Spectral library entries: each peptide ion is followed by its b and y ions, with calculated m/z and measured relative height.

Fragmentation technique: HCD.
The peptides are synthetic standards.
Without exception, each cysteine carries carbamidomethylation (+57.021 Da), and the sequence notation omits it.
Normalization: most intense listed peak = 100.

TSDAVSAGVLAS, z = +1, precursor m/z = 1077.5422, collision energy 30
177.09 3 y2
189.09 6 b2
290.17 12 y3
304.11 33 b3
375.15 89 b4
474.22 59 b5
517.30 4 y6
561.25 18 b6
604.33 8 y7
632.29 20 b7
689.31 100 b8
788.38 65 b9
901.46 16 b10
972.50 6 b11

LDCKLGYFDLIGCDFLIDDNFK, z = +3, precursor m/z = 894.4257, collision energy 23
147.11 3 y1
229.12 6 b2
294.18 4 y2
376.18 5 y6++
389.15 4 b3
408.22 6 y3
499.24 3 b8++
506.26 1 y8++
517.24 6 b4
523.25 12 y4
556.76 34 b9++
613.30 50 b10++
630.33 8 b5
638.28 51 y5
643.79 11 y10++
669.84 15 b11++
672.30 10 y11++
687.35 6 b6
698.35 4 b12++
728.84 19 y12++
751.36 54 y6
778.37 3 b13++
785.38 5 y13++
835.88 15 b14++
842.90 2 y14++
850.41 12 b7
864.45 37 y7
909.42 12 b15++
916.43 3 y15++
965.96 10 b16++
997.48 10 b8
1011.51 22 y8
1022.50 4 b17++
1080.01 2 b18++
1112.51 23 b9
1126.54 26 y9
1147.06 3 y19++
1225.59 39 b10
1227.08 4 y20++
1284.59 2 y21++
1286.57 21 y10
1338.68 20 b11
1343.59 100 y11
1395.70 7 b12
1456.68 13 y12
1569.76 1 y13
1670.76 2 b14

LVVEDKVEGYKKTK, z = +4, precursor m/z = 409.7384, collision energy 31
147.11 26 y1
213.16 23 b2
248.16 19 y2
312.23 2 b3
360.89 2 y9+++
362.72 14 y6++
376.26 14 y3
399.23 5 y10+++
427.24 4 y7++
442.24 4 y11+++
475.26 56 y12+++
476.78 10 y8++
504.35 8 y4
508.29 12 y13+++
540.82 28 y9++
598.34 56 y10++
662.86 100 y11++
667.41 3 y5
712.39 33 y12++
724.44 17 y6
853.48 22 y7
952.55 15 y8

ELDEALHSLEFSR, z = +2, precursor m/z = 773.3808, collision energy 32
175.12 17 y1
243.13 8 b2
262.15 8 y2
358.16 11 b3
409.22 35 y3
438.22 29 y7++
487.20 9 b4
494.76 7 y8++
530.28 7 y9++
538.26 19 y4
558.24 20 b5
594.80 11 y10++
651.35 20 y5
652.32 19 y11++
671.32 6 b6
708.86 8 y12++
738.38 85 y6
808.38 8 b7
875.44 100 y7
895.42 6 b8
988.52 39 y8
1008.50 1 b9
1059.56 21 y9
1137.54 4 b10
1188.60 9 y10
1284.61 1 b11
1303.63 17 y11

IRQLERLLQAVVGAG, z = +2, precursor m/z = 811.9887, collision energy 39
147.08 22 y2
204.10 38 y3
270.19 31 b2
303.17 16 y4
511.34 18 b4
511.83 44 b8++
575.86 84 b9++
611.37 100 b10++
640.38 55 b5
660.91 70 b11++
710.44 23 b12++
738.95 35 b13++
755.45 20 y14++
983.60 24 y10
1353.78 36 y13

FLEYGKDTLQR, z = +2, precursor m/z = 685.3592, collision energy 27
175.12 11 y1
261.16 67 b2
390.20 56 b3
490.76 56 y8++
517.31 33 y4
555.28 100 y9++
611.82 44 y10++
632.34 44 y5
760.43 22 y6
817.45 89 y7
853.41 11 b7
980.52 78 y8
1109.56 67 y9

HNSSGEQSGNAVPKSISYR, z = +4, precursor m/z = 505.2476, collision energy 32
175.12 5 y1
252.11 19 b2
306.62 7 b6++
338.18 1 y2
339.14 8 b3
377.22 1 y6++
414.17 1 b8++
425.21 10 y3
425.74 37 y7++
426.17 15 b4
475.28 8 y8++
483.19 43 b5
510.80 7 y9++
538.30 5 y4
567.82 7 y10++
596.33 20 y11++
612.24 36 b6
625.33 23 y5
639.84 39 y12++
703.87 8 y13++
740.30 7 b7
753.43 6 y6
797.38 1 b16++
850.48 100 y7
949.55 5 y8
1020.58 1 y9

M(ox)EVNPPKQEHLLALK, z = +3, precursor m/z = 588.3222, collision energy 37
147.11 54 y1
260.20 37 y2
277.09 52 b2
331.23 33 y3
347.73 4 y6++
376.15 44 b3
444.32 22 y4
476.28 2 y8++
490.20 9 b4
535.25 7 b9++
540.33 7 y9++
557.40 13 y5
588.86 34 y10++
603.78 6 b10++
637.39 100 y11++
660.32 2 b11++
694.46 11 y6
743.94 2 y13++
808.46 1 y14++
823.50 10 y7
951.56 12 y8
1069.50 2 b9
1079.66 6 y9
1176.71 17 y10
1273.76 5 y11

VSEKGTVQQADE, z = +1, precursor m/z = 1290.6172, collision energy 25
444.25 10 b4
590.24 19 y5
602.31 28 b6
701.38 97 b7
829.44 59 b8
847.38 41 y8
957.50 82 b9
975.47 47 y9
1028.54 64 b10
1104.52 27 y10
1143.56 100 b11
1191.55 15 y11

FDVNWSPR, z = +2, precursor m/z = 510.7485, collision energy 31
175.12 7 y1
263.10 66 b2
272.17 17 y2
330.17 1 y5++
359.20 42 y3
362.17 7 b3
379.70 1 y6++
476.21 4 b4
545.28 56 y4
659.33 100 y5
662.29 2 b5
758.39 65 y6
873.42 46 y7

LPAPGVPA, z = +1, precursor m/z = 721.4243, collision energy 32
187.11 77 y2
211.14 18 b2
282.18 20 b3
286.18 3 y3
379.23 5 b4
436.26 15 b5
440.25 56 y5
511.29 4 y6
535.32 100 b6
608.34 5 y7

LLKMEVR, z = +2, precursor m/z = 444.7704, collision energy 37
175.12 32 y1
227.18 5 b2
274.19 57 y2
331.69 15 y5++
388.23 3 y6++
403.23 18 y3
486.31 2 b4
534.27 98 y4
662.37 100 y5
775.45 26 y6

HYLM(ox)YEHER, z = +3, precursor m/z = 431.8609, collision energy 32
175.12 48 y1
221.11 30 y3++
281.13 12 b4++
301.13 46 b2
304.16 35 y2
367.17 9 y5++
414.21 49 b3
440.68 8 y6++
441.22 100 y3
561.25 31 b4
570.26 44 y4
578.76 8 y8++
724.31 5 b5
733.33 46 y5
853.35 2 b6
880.36 11 y6
993.45 2 y7

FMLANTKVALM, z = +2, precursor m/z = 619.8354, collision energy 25
150.06 46 y1
263.14 35 y2
279.12 100 b2
334.18 4 y3
392.20 36 b3
433.25 2 y4
453.25 5 b8++
463.24 11 b4
480.78 18 y9++
488.77 10 b9++
545.31 8 b10++
546.30 7 y10++
561.34 7 y5
577.28 4 b5
662.39 12 y6
678.33 5 b6
776.43 36 y7
806.42 3 b7
847.47 50 y8
905.49 9 b8
960.55 64 y9
976.53 37 b9
1089.61 20 b10
1091.60 4 y10